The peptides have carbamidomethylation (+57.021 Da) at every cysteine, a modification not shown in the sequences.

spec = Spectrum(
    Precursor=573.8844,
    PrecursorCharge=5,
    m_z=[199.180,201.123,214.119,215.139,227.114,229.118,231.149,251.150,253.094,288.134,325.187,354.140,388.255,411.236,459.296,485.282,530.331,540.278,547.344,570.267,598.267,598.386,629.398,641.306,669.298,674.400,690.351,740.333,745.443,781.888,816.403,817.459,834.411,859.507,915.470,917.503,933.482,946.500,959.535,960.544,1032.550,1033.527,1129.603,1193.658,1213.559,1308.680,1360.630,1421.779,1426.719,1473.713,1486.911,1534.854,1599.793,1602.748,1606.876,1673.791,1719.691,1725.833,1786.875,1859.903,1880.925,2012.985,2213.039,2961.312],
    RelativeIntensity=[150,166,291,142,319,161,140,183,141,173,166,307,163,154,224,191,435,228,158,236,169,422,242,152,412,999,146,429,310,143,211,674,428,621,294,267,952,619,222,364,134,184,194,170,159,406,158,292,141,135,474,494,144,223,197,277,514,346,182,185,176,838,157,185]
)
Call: TDHPFAAISTVYHGREPGEFLEALAH (fairly confident, 90%)
Modifications: none
Matched intensity: 21%
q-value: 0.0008
Protein match: Gelsolin-like domain-containing protein (NEMVEDRAFT_v1g158484, A7RGV0)
Organism: Nematostella vectensis
Observed mass: 2864.386 Da
Stretches of unproven order: T1-H3, P4-F5, S9-V11, H13-F20, A23-L24, A25-H26
Fragment matches: {"y2": 227.114, "y4": 411.236, "y5": 540.278, "y14(2+)": 781.888, "y15": 1725.833, "y18": 2012.985, "b3": 354.140, "b5": 598.267, "b6": 669.298, "b7": 740.333, "b20": 2213.039, "a5": 570.267, "a6": 641.306}

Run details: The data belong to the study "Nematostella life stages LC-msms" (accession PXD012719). Source organism: Nematostella vectensis. Digestion enzyme: trypsin. Mass spectrometer: Q Exactive. The software merged each recognised isotope cluster into one peak at charge 1.